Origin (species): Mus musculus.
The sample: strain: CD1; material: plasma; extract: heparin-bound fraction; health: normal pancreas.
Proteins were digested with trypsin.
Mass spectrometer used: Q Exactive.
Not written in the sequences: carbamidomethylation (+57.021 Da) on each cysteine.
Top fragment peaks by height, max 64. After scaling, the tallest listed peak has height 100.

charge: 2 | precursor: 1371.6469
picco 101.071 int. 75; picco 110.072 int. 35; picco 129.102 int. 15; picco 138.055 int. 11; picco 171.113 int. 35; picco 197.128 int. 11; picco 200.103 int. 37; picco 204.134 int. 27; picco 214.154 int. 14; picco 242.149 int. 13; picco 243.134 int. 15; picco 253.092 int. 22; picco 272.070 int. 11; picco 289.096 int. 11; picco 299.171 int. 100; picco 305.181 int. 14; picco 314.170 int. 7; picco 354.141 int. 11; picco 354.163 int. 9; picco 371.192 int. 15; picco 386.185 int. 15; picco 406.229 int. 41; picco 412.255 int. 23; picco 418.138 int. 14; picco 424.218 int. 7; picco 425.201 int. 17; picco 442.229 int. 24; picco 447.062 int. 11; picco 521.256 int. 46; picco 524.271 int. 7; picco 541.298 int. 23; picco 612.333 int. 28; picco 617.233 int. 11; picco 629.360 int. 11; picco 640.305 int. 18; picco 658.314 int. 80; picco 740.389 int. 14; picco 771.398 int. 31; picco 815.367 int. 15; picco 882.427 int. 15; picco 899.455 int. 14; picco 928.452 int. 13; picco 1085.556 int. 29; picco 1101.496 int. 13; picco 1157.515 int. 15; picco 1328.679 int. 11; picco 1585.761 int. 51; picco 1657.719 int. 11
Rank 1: VAQLEAQCQEPCKDSVQIHDTTGK (0.99)
PTMs: only the fixed ones
Calculated mass: 2741.2749 Da
Backbone bonds with an ion: 16 of 23
Protein: Fibrinogen gamma chain (Fgg, Q8VCM7)
Species: Mus musculus
Residues the ladder does not order: V1-A2, C8-E10, P11-C12, K13-D14, S15-V16, G23-K24
Fragment assignments:
101.07	imm Q
110.07	imm H
129.10	y1-H2O
171.11	b2
200.10	int. AQ
204.13	y2
214.15	int. QL-CO
242.15	int. QL
243.13	int. LE
253.09	int. HD
289.10	int. QC
299.17	b3
305.18	y3
314.17	int. LEA
354.14	int. HDT
371.19	int. QLE
386.19	int. PCK
406.23	y4
412.26	b4
418.14	int. CQE
442.23	int. AQLE
521.26	y5
524.27	b5-NH3
541.30	b5
612.33	b6
640.31	y6-H2O
658.31	y6
740.39	b7
771.40	y7
899.46	y8
1085.56	y10
1101.50	y19 2+
1157.52	b10
1328.68	y12
1585.76	y14
1657.72	b14